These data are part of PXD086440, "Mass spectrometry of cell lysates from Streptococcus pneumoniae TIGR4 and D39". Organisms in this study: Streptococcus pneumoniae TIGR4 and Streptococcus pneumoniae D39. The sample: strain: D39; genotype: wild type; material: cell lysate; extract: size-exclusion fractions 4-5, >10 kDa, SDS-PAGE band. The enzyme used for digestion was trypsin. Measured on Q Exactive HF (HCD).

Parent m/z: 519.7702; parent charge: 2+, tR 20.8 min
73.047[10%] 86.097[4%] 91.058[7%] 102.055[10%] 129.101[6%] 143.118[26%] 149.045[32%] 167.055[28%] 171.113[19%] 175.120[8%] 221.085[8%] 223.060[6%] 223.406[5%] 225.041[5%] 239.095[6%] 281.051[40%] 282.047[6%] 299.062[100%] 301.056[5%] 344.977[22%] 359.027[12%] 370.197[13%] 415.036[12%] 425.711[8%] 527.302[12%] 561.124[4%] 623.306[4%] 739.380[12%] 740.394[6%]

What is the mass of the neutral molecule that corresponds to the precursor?
(m/z − 1.00728) × 2 = 1037.526 Da.

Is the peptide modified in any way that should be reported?
No modification to report.

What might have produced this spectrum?
1. GLEPDSHKR - probable, 95%

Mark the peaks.
y1 (175.120) | y4 (527.302) | y6 (739.380) | y6²⁺ (370.197) | b2 (171.113) | y7-H2O²⁺ (425.711) | a2 (143.118) | imm(L/I) (86.097) | imm(E) (102.055)